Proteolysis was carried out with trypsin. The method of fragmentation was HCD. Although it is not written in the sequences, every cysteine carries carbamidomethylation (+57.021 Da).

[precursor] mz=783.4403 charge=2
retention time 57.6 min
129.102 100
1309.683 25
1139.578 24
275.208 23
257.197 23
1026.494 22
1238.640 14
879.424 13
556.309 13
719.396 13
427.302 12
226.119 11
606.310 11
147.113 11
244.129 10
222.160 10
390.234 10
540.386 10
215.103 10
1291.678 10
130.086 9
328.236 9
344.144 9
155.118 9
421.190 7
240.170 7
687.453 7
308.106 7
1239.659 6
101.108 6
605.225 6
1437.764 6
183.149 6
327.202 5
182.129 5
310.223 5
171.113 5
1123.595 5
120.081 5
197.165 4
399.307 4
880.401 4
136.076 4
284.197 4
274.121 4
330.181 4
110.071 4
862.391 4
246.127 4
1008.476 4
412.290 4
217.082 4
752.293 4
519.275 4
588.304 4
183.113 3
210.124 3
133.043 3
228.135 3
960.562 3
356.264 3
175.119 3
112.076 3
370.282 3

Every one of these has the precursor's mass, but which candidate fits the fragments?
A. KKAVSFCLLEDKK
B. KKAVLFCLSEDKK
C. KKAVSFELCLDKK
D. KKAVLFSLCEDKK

Chosen: B (KKAVLFCLSEDKK). b and y ions matched to peaks: 13 for A, 19 for B, 12 for C and 17 for D.

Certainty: very high
Peak assignments:
147.113	y1
275.208	y2
390.234	y3
519.275	y4
606.310	y5
719.396	y6
879.424	y7
1026.494	y8
1139.578	y9
1238.640	y10
1309.683	y11
1437.764	y12
257.197	b2
328.236	b3
427.302	b4
540.386	b5
687.453	b6
960.562	b8
1291.678	b11
129.102	y1-H2O
130.086	y1-NH3
588.304	y5-H2O
862.391	y7-NH3
1008.476	y8-H2O
240.170	b2-NH3
310.223	b3-H2O
101.108	a1
399.307	a4
171.113	int AV
217.082	int SE
244.129	int DK
246.127	int CL-CO
274.121	int CL
284.197	int AVL
308.106	int FC
412.290	int KAVL
421.190	int LFC
120.081	imm(F)
133.043	imm(C(cam))